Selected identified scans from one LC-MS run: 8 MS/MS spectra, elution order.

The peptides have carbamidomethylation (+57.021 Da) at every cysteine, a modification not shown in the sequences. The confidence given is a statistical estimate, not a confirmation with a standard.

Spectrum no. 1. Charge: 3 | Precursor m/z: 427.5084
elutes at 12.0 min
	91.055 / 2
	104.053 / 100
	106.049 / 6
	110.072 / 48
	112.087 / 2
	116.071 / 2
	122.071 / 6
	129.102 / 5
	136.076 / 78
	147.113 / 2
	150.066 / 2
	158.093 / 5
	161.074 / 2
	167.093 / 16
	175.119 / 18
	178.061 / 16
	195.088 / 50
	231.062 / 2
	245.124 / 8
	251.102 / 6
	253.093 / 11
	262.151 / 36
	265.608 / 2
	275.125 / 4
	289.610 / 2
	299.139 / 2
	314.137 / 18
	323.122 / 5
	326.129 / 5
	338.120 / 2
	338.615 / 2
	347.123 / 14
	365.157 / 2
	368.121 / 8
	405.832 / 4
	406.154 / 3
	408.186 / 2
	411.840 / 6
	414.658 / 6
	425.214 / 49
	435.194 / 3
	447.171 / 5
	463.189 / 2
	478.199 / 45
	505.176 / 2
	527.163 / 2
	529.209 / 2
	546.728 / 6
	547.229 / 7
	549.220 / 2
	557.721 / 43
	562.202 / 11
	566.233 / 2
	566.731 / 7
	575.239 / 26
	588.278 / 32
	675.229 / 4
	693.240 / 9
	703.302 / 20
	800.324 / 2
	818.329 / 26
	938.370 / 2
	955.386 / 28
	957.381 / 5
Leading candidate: MGHHDDYYSR, probability 99%
Mods: none
From protein: U2 small nuclear ribonucleoprotein auxiliary factor 35 kDa subunit-related protein 2 (ZRSR2, Q15696)
Neutral mass: 1279.503 Da
Assignments:
	91.055 / 2 <n/a>
	104.053 / 100 <imm. M>
	106.049 / 6 <n/a>
	110.072 / 48 <imm. H>
	112.087 / 2 <imm. R-NH3>
	116.071 / 2 <n/a>
	122.071 / 6 <n/a>
	129.102 / 5 <n/a>
	136.076 / 78 <imm. Y>
	147.113 / 2 <n/a>
	150.066 / 2 <n/a>
	158.093 / 5 <y1-NH3+>
	161.074 / 2 <a2+>
	167.093 / 16 <int(GH-CO)>
	175.119 / 18 <y1+>
	178.061 / 16 <n/a>
	195.088 / 50 <int(GH)>
	231.062 / 2 <int(DD)>
	245.124 / 8 <y2-NH3+>
	251.102 / 6 <int(YS)>
	253.093 / 11 <int(HD)>
	262.151 / 36 <y2+>
	265.608 / 2 <n/a>
	275.125 / 4 <int(HH)>
	289.610 / 2 <b5++>
	299.139 / 2 <n/a>
	314.137 / 18 <n/a>
	323.122 / 5 <n/a>
	326.129 / 5 <b3+>
	338.120 / 2 <b6-H2O++>
	338.615 / 2 <n/a>
	347.123 / 14 <b6++>
	365.157 / 2 <n/a>
	368.121 / 8 <int(HDD)>
	405.832 / 4 <n/a>
	406.154 / 3 <n/a>
	408.186 / 2 <y3-NH3+>
	411.840 / 6 <n/a>
	414.658 / 6 <n/a>
	425.214 / 49 <y3+>
	435.194 / 3 <a4+>
	447.171 / 5 <int(GHHD)>
	463.189 / 2 <b4+>
	478.199 / 45 <y7++>
	505.176 / 2 <int(HHDD)>
	527.163 / 2 <n/a>
	529.209 / 2 <n/a>
	546.728 / 6 <y8++>
	547.229 / 7 <y8++ 13C>
	549.220 / 2 <n/a>
	557.721 / 43 <n/a>
	562.202 / 11 <n/a>
	566.233 / 2 <y9-H2O++>
	566.731 / 7 <y9-NH3++>
	575.239 / 26 <y9++>
	588.278 / 32 <y4+>
	675.229 / 4 <b6-H2O+>
	693.240 / 9 <b6+>
	703.302 / 20 <y5+>
	800.324 / 2 <y6-H2O+>
	818.329 / 26 <y6+>
	938.370 / 2 <y7-NH3+>
	955.386 / 28 <y7+>
	957.381 / 5 <n/a>

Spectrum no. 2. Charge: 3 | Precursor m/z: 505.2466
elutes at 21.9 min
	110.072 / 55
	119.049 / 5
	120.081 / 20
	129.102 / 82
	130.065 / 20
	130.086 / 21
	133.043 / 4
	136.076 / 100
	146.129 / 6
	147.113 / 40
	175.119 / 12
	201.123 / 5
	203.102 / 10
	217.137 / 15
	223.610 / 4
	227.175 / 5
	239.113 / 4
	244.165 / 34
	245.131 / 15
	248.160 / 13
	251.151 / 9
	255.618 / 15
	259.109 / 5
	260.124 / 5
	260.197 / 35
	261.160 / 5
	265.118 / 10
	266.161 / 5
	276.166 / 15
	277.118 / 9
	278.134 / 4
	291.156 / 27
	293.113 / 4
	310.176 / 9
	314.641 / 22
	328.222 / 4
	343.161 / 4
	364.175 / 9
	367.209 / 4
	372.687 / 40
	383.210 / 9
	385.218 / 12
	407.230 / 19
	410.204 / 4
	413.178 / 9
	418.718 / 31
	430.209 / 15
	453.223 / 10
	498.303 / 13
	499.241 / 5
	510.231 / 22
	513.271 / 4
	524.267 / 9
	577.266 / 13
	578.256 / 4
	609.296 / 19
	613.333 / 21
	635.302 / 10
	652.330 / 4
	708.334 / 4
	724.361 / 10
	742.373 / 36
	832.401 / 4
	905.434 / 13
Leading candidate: HKEDVYEN[+0.9840]LHTK, probability 99%
Mods: deamidation on N8
From protein: Tyrosine-protein phosphatase non-receptor type 6 (PTPN6, P29350)
Neutral mass: 1512.718 Da
Assignments:
	110.072 / 55 <imm. H>
	119.049 / 5 <n/a>
	120.081 / 20 <n/a>
	129.102 / 82 <y1-H2O+>
	130.065 / 20 <n/a>
	130.086 / 21 <y1-NH3+>
	133.043 / 4 <n/a>
	136.076 / 100 <imm. Y>
	146.129 / 6 <n/a>
	147.113 / 40 <y1+>
	175.119 / 12 <n/a>
	201.123 / 5 <n/a>
	203.102 / 10 <n/a>
	217.137 / 15 <n/a>
	223.610 / 4 <n/a>
	227.175 / 5 <n/a>
	239.113 / 4 <int(HT)>
	244.165 / 34 <n/a>
	245.131 / 15 <n/a>
	248.160 / 13 <y2+>
	251.151 / 9 <int(LH)>
	255.618 / 15 <b4++>
	259.109 / 5 <n/a>
	260.124 / 5 <n/a>
	260.197 / 35 <n/a>
	261.160 / 5 <n/a>
	265.118 / 10 <int(YE-CO)>
	266.161 / 5 <b2+>
	276.166 / 15 <n/a>
	277.118 / 9 <n/a>
	278.134 / 4 <n/a>
	291.156 / 27 <n/a>
	293.113 / 4 <int(YE)>
	310.176 / 9 <n/a>
	314.641 / 22 <n/a>
	328.222 / 4 <n/a>
	343.161 / 4 <n/a>
	364.175 / 9 <n/a>
	367.209 / 4 <a3+>
	372.687 / 40 <n/a>
	383.210 / 9 <n/a>
	385.218 / 12 <y3+>
	407.230 / 19 <n/a>
	410.204 / 4 <n/a>
	413.178 / 9 <n/a>
	418.718 / 31 <n/a>
	430.209 / 15 <n/a>
	453.223 / 10 <y7++>
	498.303 / 13 <y4+>
	499.241 / 5 <parent-H2O+++>
	510.231 / 22 <b4+>
	513.271 / 4 <n/a>
	524.267 / 9 <n/a>
	577.266 / 13 <n/a>
	578.256 / 4 <n/a>
	609.296 / 19 <b5+>
	613.333 / 21 <y5+>
	635.302 / 10 <n/a>
	652.330 / 4 <n/a>
	708.334 / 4 <n/a>
	724.361 / 10 <y6-H2O+>
	742.373 / 36 <y6+>
	832.401 / 4 <n/a>
	905.434 / 13 <y7+>

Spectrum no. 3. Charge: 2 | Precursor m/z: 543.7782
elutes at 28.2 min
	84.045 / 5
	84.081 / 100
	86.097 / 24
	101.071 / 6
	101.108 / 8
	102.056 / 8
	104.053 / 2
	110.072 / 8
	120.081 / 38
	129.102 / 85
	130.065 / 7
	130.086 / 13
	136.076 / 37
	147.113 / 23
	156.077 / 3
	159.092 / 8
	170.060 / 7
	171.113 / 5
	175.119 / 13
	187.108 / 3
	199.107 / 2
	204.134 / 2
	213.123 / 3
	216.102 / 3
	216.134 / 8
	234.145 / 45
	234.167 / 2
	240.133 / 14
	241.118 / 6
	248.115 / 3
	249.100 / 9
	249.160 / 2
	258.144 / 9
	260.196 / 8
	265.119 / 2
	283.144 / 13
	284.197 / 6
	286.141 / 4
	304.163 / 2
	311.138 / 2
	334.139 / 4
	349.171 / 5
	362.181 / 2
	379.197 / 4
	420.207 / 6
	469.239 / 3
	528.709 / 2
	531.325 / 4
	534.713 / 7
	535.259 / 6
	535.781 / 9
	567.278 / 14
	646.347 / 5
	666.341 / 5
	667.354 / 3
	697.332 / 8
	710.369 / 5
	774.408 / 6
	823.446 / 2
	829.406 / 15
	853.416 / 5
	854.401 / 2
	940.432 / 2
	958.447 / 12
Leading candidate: KEYVFADSK, probability 99%
Mods: none
From protein: Phosphatidylinositol 3,4,5-trisphosphate 5-phosphatase 1 (INPP5D, Q92835)
Neutral mass: 1085.542 Da
Assignments:
	84.045 / 5 <imm. E-H2O>
	84.081 / 100 <imm. K-NH3>
	86.097 / 24 <n/a>
	101.071 / 6 <n/a>
	101.108 / 8 <a1+>
	102.056 / 8 <imm. E>
	104.053 / 2 <n/a>
	110.072 / 8 <n/a>
	120.081 / 38 <imm. F>
	129.102 / 85 <y1-H2O+>
	130.065 / 7 <n/a>
	130.086 / 13 <y1-NH3+>
	136.076 / 37 <imm. Y>
	147.113 / 23 <y1+>
	156.077 / 3 <n/a>
	159.092 / 8 <n/a>
	170.060 / 7 <n/a>
	171.113 / 5 <n/a>
	175.119 / 13 <n/a>
	187.108 / 3 <n/a>
	199.107 / 2 <n/a>
	204.134 / 2 <n/a>
	213.123 / 3 <n/a>
	216.102 / 3 <n/a>
	216.134 / 8 <y2-H2O+>
	234.145 / 45 <y2+>
	234.167 / 2 <n/a>
	240.133 / 14 <b2-H2O+>
	241.118 / 6 <b2-NH3+>
	248.115 / 3 <n/a>
	249.100 / 9 <n/a>
	249.160 / 2 <n/a>
	258.144 / 9 <b2+>
	260.196 / 8 <n/a>
	265.119 / 2 <n/a>
	283.144 / 13 <n/a>
	284.197 / 6 <n/a>
	286.141 / 4 <n/a>
	304.163 / 2 <n/a>
	311.138 / 2 <n/a>
	334.139 / 4 <int(FAD)>
	349.171 / 5 <y3+>
	362.181 / 2 <n/a>
	379.197 / 4 <n/a>
	420.207 / 6 <y4+>
	469.239 / 3 <n/a>
	528.709 / 2 <n/a>
	531.325 / 4 <n/a>
	534.713 / 7 <n/a>
	535.259 / 6 <parent-NH3++>
	535.781 / 9 <n/a>
	567.278 / 14 <y5+>
	646.347 / 5 <n/a>
	666.341 / 5 <y6+>
	667.354 / 3 <b5+>
	697.332 / 8 <n/a>
	710.369 / 5 <n/a>
	774.408 / 6 <n/a>
	823.446 / 2 <n/a>
	829.406 / 15 <y7+>
	853.416 / 5 <b7+>
	854.401 / 2 <n/a>
	940.432 / 2 <b8+>
	958.447 / 12 <y8+>

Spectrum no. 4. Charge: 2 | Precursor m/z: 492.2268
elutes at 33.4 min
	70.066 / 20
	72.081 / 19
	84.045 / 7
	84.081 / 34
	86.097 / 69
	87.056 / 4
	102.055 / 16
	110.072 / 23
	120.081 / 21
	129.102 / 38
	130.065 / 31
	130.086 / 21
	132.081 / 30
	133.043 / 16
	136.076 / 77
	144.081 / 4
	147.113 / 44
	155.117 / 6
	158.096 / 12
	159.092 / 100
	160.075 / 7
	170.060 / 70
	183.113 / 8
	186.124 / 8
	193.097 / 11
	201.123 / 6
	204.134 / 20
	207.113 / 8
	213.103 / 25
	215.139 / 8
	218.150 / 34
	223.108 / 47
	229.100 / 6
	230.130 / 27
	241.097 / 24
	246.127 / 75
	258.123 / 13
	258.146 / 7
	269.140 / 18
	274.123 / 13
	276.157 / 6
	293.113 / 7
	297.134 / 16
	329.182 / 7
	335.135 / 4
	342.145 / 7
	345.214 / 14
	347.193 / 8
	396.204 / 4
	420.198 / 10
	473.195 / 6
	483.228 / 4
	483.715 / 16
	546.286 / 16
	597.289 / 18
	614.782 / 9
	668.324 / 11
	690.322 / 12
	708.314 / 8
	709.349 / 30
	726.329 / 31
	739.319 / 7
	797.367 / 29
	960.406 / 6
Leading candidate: WAESYEAK, probability 99%
Mods: none
From protein: TRAF3-interacting JNK-activating modulator (TRAF3IP3, Q9Y228)
Neutral mass: 982.439 Da
Assignments:
	70.066 / 20 <n/a>
	72.081 / 19 <n/a>
	84.045 / 7 <imm. E-H2O>
	84.081 / 34 <imm. K-NH3>
	86.097 / 69 <n/a>
	87.056 / 4 <n/a>
	102.055 / 16 <imm. E>
	110.072 / 23 <n/a>
	120.081 / 21 <n/a>
	129.102 / 38 <y1-H2O+>
	130.065 / 31 <n/a>
	130.086 / 21 <y1-NH3+>
	132.081 / 30 <n/a>
	133.043 / 16 <n/a>
	136.076 / 77 <imm. Y>
	144.081 / 4 <n/a>
	147.113 / 44 <y1+>
	155.117 / 6 <n/a>
	158.096 / 12 <n/a>
	159.092 / 100 <imm. W>
	160.075 / 7 <n/a>
	170.060 / 70 <n/a>
	183.113 / 8 <n/a>
	186.124 / 8 <n/a>
	193.097 / 11 <n/a>
	201.123 / 6 <y2-NH3+>
	204.134 / 20 <n/a>
	207.113 / 8 <n/a>
	213.103 / 25 <n/a>
	215.139 / 8 <n/a>
	218.150 / 34 <y2+>
	223.108 / 47 <n/a>
	229.100 / 6 <n/a>
	230.130 / 27 <a2+>
	241.097 / 24 <n/a>
	246.127 / 75 <n/a>
	258.123 / 13 <b2+>
	258.146 / 7 <n/a>
	269.140 / 18 <n/a>
	274.123 / 13 <n/a>
	276.157 / 6 <n/a>
	293.113 / 7 <n/a>
	297.134 / 16 <n/a>
	329.182 / 7 <y3-H2O+>
	335.135 / 4 <n/a>
	342.145 / 7 <n/a>
	345.214 / 14 <n/a>
	347.193 / 8 <y3+>
	396.204 / 4 <n/a>
	420.198 / 10 <n/a>
	473.195 / 6 <n/a>
	483.228 / 4 <n/a>
	483.715 / 16 <parent-NH3++>
	546.286 / 16 <n/a>
	597.289 / 18 <y5+>
	614.782 / 9 <n/a>
	668.324 / 11 <n/a>
	690.322 / 12 <n/a>
	708.314 / 8 <y6-H2O+>
	709.349 / 30 <n/a>
	726.329 / 31 <y6+>
	739.319 / 7 <n/a>
	797.367 / 29 <y7+>
	960.406 / 6 <n/a>

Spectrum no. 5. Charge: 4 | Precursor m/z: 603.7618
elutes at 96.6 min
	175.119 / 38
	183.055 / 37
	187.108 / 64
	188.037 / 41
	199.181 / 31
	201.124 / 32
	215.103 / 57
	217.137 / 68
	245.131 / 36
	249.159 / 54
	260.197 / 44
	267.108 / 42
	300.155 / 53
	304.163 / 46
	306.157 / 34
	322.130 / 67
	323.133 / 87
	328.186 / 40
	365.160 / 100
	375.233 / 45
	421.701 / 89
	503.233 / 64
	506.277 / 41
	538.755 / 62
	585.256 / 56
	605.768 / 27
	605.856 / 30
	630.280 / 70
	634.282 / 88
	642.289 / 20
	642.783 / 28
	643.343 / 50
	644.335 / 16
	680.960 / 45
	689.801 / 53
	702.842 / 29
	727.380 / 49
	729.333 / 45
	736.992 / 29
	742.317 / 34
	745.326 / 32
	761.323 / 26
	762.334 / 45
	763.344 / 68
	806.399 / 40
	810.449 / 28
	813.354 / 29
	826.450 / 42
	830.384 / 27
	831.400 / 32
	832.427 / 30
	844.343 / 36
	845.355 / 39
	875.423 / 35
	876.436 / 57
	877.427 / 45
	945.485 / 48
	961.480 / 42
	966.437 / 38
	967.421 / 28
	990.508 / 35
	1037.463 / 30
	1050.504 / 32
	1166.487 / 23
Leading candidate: GM[+15.9949]PAHFSDSAQTEACYHMLSR, probability 90%
Mods: oxidation on M2
From protein: Fermitin family homolog 3 (FERMT3, Q86UX7)
Neutral mass: 2411.018 Da
Assignments:
	175.119 / 38 <y1+>
	183.055 / 37 <n/a>
	187.108 / 64 <n/a>
	188.037 / 41 <n/a>
	199.181 / 31 <n/a>
	201.124 / 32 <n/a>
	215.103 / 57 <n/a>
	217.137 / 68 <n/a>
	245.131 / 36 <y4-NH3++>
	249.159 / 54 <n/a>
	260.197 / 44 <n/a>
	267.108 / 42 <n/a>
	300.155 / 53 <n/a>
	304.163 / 46 <n/a>
	306.157 / 34 <n/a>
	322.130 / 67 <n/a>
	323.133 / 87 <n/a>
	328.186 / 40 <n/a>
	365.160 / 100 <n/a>
	375.233 / 45 <y3+>
	421.701 / 89 <n/a>
	503.233 / 64 <n/a>
	506.277 / 41 <y4+>
	538.755 / 62 <n/a>
	585.256 / 56 <n/a>
	605.768 / 27 <n/a>
	605.856 / 30 <n/a>
	630.280 / 70 <n/a>
	634.282 / 88 <y10++>
	642.289 / 20 <n/a>
	642.783 / 28 <n/a>
	643.343 / 50 <y5+>
	644.335 / 16 <n/a>
	680.960 / 45 <n/a>
	689.801 / 53 <y11-NH3++>
	702.842 / 29 <n/a>
	727.380 / 49 <n/a>
	729.333 / 45 <n/a>
	736.992 / 29 <n/a>
	742.317 / 34 <n/a>
	745.326 / 32 <n/a>
	761.323 / 26 <n/a>
	762.334 / 45 <n/a>
	763.344 / 68 <n/a>
	806.399 / 40 <y6+>
	810.449 / 28 <n/a>
	813.354 / 29 <n/a>
	826.450 / 42 <n/a>
	830.384 / 27 <n/a>
	831.400 / 32 <n/a>
	832.427 / 30 <n/a>
	844.343 / 36 <n/a>
	845.355 / 39 <n/a>
	875.423 / 35 <n/a>
	876.436 / 57 <n/a>
	877.427 / 45 <n/a>
	945.485 / 48 <n/a>
	961.480 / 42 <n/a>
	966.437 / 38 <y7+>
	967.421 / 28 <n/a>
	990.508 / 35 <n/a>
	1037.463 / 30 <y8+>
	1050.504 / 32 <n/a>
	1166.487 / 23 <y9+>

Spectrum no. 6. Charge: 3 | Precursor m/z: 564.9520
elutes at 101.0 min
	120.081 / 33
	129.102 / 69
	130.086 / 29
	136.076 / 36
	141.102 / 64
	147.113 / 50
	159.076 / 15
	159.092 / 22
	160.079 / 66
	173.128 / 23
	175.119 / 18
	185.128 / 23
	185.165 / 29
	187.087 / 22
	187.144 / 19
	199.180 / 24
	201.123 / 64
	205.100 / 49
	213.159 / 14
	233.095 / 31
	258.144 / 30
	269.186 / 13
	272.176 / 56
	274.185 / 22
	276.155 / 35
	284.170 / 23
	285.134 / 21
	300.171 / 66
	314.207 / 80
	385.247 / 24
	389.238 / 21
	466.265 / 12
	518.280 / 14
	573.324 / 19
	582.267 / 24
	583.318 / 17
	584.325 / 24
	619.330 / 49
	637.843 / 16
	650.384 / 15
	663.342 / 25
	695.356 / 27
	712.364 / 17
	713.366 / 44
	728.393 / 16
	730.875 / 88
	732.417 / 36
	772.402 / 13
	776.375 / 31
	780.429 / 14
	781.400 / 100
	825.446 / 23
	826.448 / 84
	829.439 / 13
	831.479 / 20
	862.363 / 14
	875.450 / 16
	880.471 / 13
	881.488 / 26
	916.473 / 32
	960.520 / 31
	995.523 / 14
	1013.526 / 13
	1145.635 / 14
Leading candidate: MTGEEGKEVITEIEK, probability 99%
Mods: none
From protein: Telomere-associated protein RIF1 (RIF1, Q5UIP0)
Neutral mass: 1691.834 Da
Assignments:
	120.081 / 33 <n/a>
	129.102 / 69 <y1-H2O+>
	130.086 / 29 <y1-NH3+>
	136.076 / 36 <n/a>
	141.102 / 64 <n/a>
	147.113 / 50 <y1+>
	159.076 / 15 <n/a>
	159.092 / 22 <n/a>
	160.079 / 66 <n/a>
	173.128 / 23 <n/a>
	175.119 / 18 <n/a>
	185.128 / 23 <n/a>
	185.165 / 29 <n/a>
	187.087 / 22 <n/a>
	187.144 / 19 <n/a>
	199.180 / 24 <n/a>
	201.123 / 64 <n/a>
	205.100 / 49 <a2+>
	213.159 / 14 <n/a>
	233.095 / 31 <b2+>
	258.144 / 30 <y2-H2O+>
	269.186 / 13 <n/a>
	272.176 / 56 <n/a>
	274.185 / 22 <n/a>
	276.155 / 35 <y2+>
	284.170 / 23 <n/a>
	285.134 / 21 <n/a>
	300.171 / 66 <n/a>
	314.207 / 80 <int(VIT)>
	385.247 / 24 <n/a>
	389.238 / 21 <y3+>
	466.265 / 12 <n/a>
	518.280 / 14 <y4+>
	573.324 / 19 <y10++>
	582.267 / 24 <n/a>
	583.318 / 17 <n/a>
	584.325 / 24 <n/a>
	619.330 / 49 <y5+>
	637.843 / 16 <y11++>
	650.384 / 15 <n/a>
	663.342 / 25 <n/a>
	695.356 / 27 <n/a>
	712.364 / 17 <n/a>
	713.366 / 44 <n/a>
	728.393 / 16 <n/a>
	730.875 / 88 <y13++>
	732.417 / 36 <y6+>
	772.402 / 13 <y14-H2O++>
	776.375 / 31 <n/a>
	780.429 / 14 <n/a>
	781.400 / 100 <y14++>
	825.446 / 23 <n/a>
	826.448 / 84 <n/a>
	829.439 / 13 <n/a>
	831.479 / 20 <y7+>
	862.363 / 14 <b8+>
	875.450 / 16 <n/a>
	880.471 / 13 <n/a>
	881.488 / 26 <n/a>
	916.473 / 32 <n/a>
	960.520 / 31 <y8+>
	995.523 / 14 <n/a>
	1013.526 / 13 <n/a>
	1145.635 / 14 <y10+>

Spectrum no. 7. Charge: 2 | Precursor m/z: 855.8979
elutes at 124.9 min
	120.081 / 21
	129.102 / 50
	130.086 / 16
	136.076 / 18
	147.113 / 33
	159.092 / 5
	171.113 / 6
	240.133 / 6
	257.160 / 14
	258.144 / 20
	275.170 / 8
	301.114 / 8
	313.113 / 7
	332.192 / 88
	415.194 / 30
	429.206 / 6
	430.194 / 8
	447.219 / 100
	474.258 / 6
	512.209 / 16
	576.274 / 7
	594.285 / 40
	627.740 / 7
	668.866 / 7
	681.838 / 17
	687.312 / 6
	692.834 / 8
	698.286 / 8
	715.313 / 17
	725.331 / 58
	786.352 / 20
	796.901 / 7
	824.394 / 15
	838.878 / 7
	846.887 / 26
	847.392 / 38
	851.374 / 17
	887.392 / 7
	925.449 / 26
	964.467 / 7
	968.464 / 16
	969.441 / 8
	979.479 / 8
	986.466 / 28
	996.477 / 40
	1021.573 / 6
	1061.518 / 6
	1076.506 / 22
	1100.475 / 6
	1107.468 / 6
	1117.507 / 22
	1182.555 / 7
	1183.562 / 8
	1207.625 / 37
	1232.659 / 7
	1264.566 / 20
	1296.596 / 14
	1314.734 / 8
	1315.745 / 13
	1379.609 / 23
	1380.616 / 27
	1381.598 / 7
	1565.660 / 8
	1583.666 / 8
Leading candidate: KGNDNWATVMFN[+0.9840]GQK, probability 99%
Mods: deamidation on N12
From protein: Neutrophil cytosol factor 2 (NCF2, P19878)
Neutral mass: 1709.781 Da
Assignments:
	120.081 / 21 <imm. F>
	129.102 / 50 <y1-H2O+>
	130.086 / 16 <y1-NH3+>
	136.076 / 18 <n/a>
	147.113 / 33 <y1+>
	159.092 / 5 <imm. W>
	171.113 / 6 <n/a>
	240.133 / 6 <n/a>
	257.160 / 14 <y2-H2O+>
	258.144 / 20 <y2-NH3+>
	275.170 / 8 <y2+>
	301.114 / 8 <int(N[+0.9840]GQ)>
	313.113 / 7 <n/a>
	332.192 / 88 <y3+>
	415.194 / 30 <b4+>
	429.206 / 6 <y4-H2O+>
	430.194 / 8 <y4-NH3+>
	447.219 / 100 <y4+>
	474.258 / 6 <n/a>
	512.209 / 16 <b5-NH3+>
	576.274 / 7 <n/a>
	594.285 / 40 <y5+>
	627.740 / 7 <n/a>
	668.866 / 7 <n/a>
	681.838 / 17 <n/a>
	687.312 / 6 <n/a>
	692.834 / 8 <n/a>
	698.286 / 8 <b6-NH3+>
	715.313 / 17 <b6+>
	725.331 / 58 <y6+>
	786.352 / 20 <b7+>
	796.901 / 7 <n/a>
	824.394 / 15 <y7+>
	838.878 / 7 <n/a>
	846.887 / 26 <parent-H2O++>
	847.392 / 38 <parent-NH3++>
	851.374 / 17 <n/a>
	887.392 / 7 <b8+>
	925.449 / 26 <y8+>
	964.467 / 7 <n/a>
	968.464 / 16 <b9-H2O+>
	969.441 / 8 <b9-NH3+>
	979.479 / 8 <n/a>
	986.466 / 28 <b9+>
	996.477 / 40 <y9+>
	1021.573 / 6 <n/a>
	1061.518 / 6 <n/a>
	1076.506 / 22 <n/a>
	1100.475 / 6 <b10-NH3+>
	1107.468 / 6 <n/a>
	1117.507 / 22 <b10+>
	1182.555 / 7 <y10+>
	1183.562 / 8 <y10+ 13C>
	1207.625 / 37 <n/a>
	1232.659 / 7 <n/a>
	1264.566 / 20 <b11+>
	1296.596 / 14 <y11+>
	1314.734 / 8 <n/a>
	1315.745 / 13 <n/a>
	1379.609 / 23 <b12+>
	1380.616 / 27 <b12+ 13C>
	1381.598 / 7 <n/a>
	1565.660 / 8 <y14-NH3+>
	1583.666 / 8 <n/a>

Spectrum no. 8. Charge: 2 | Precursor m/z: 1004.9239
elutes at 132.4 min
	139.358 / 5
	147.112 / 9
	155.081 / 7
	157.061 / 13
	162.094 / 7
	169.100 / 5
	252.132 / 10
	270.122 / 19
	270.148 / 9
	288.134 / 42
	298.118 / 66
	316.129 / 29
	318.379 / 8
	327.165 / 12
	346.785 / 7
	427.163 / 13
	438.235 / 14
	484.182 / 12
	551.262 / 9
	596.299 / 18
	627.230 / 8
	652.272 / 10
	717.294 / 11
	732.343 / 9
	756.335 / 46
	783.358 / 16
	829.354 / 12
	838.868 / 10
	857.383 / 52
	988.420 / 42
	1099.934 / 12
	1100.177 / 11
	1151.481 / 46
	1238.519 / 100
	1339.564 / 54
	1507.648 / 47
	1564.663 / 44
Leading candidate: EWEGPATSYMTCSAYQK, probability 99%
Mods: only the fixed ones
From protein: SH3 and PX domain-containing protein 2A (SH3PXD2A, Q5TCZ1)
Neutral mass: 2007.833 Da
Assignments:
	139.358 / 5 <n/a>
	147.112 / 9 <y1+>
	155.081 / 7 <int(GP)>
	157.061 / 13 <n/a>
	162.094 / 7 <n/a>
	169.100 / 5 <n/a>
	252.132 / 10 <n/a>
	270.122 / 19 <n/a>
	270.148 / 9 <n/a>
	288.134 / 42 <a2+>
	298.118 / 66 <b2-H2O+>
	316.129 / 29 <b2+>
	318.379 / 8 <n/a>
	327.165 / 12 <int(GPAT)>
	346.785 / 7 <n/a>
	427.163 / 13 <b3-H2O+>
	438.235 / 14 <y3+>
	484.182 / 12 <b4-H2O+>
	551.262 / 9 <n/a>
	596.299 / 18 <y5+>
	627.230 / 8 <n/a>
	652.272 / 10 <b6-H2O+>
	717.294 / 11 <n/a>
	732.343 / 9 <n/a>
	756.335 / 46 <y6+>
	783.358 / 16 <n/a>
	829.354 / 12 <n/a>
	838.868 / 10 <n/a>
	857.383 / 52 <y7+>
	988.420 / 42 <y8+>
	1099.934 / 12 <n/a>
	1100.177 / 11 <n/a>
	1151.481 / 46 <y9+>
	1238.519 / 100 <y10+>
	1339.564 / 54 <y11+>
	1507.648 / 47 <y13+>
	1564.663 / 44 <y14+>

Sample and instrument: Origin (species): Homo sapiens. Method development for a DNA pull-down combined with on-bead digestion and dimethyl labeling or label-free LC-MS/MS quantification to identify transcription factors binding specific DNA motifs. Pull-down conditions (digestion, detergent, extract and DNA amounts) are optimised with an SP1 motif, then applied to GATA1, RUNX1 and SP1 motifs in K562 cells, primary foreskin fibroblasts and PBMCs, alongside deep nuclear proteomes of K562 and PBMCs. Recorded for this sample: material: peripheral blood mononuclear cell nuclear extract; treatment: none (nuclear proteome); extract: nuclear extract, FASP digest; method: label-free, SAX fractionation; fraction: SAX pH 6. The protein sample was treated with trypsin for digestion. Fragmentation used: HCD.